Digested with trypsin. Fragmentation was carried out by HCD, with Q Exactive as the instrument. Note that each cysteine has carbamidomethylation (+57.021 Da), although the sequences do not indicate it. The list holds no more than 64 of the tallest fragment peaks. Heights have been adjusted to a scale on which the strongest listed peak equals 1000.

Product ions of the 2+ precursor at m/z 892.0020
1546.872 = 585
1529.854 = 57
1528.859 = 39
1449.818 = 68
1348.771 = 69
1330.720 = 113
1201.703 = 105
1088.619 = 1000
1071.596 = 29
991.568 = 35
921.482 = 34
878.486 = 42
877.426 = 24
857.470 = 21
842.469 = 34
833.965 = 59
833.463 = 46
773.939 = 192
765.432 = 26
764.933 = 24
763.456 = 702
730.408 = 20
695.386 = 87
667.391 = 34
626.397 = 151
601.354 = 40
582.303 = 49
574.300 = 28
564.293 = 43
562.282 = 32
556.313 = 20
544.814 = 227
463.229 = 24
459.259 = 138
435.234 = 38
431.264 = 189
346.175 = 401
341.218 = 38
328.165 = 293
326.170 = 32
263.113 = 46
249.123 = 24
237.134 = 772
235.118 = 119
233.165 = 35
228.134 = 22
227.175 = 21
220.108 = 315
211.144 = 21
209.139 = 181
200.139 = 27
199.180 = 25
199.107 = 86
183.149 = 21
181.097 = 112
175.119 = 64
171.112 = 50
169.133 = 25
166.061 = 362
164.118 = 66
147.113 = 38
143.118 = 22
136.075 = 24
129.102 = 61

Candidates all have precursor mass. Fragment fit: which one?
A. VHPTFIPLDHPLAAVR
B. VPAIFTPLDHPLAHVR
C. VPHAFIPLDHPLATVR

Candidate A. Count of matched b and y ions: 18 for A, 2 for B and 4 for C.

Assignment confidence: confident
Ions assigned: 1088.62: y10; 237.13: b2; 763.46: y7; 1546.87: y14; 346.18: internal-PTF; 328.17: internal-PTF-H2O; 544.81: y10++; 773.94: y14++; 209.14: a2; 626.40: y6; 459.26: internal-PTFI; 235.12: internal-HP; 181.10: internal-PT-H2O; 1201.70: y11; 695.39: b6; 199.11: internal-PT; 1348.77: y12; 1449.82: y13; 175.12: y1; 833.97: y15-H2O++ iso1; 1529.85: y14-NH3; 171.11: internal-AV; 582.30: b5; 833.46: y15-H2O++; 564.29: b5-H2O; 878.49: y8; 601.35: y11++; 1528.86: y14-H2O; 435.23: b4; 991.57: y9; 667.39: a6; 842.47: y15++; 326.17: internal-PLD; 1071.60: y10-NH3; 765.43: y14-NH3++; 463.23: internal-PLDH; 249.12: internal-TF; 764.93: y14-H2O++; 143.12: internal-AV-CO; 211.14: internal-IP; 183.15: internal-IP-CO; 556.31: internal-PTFIP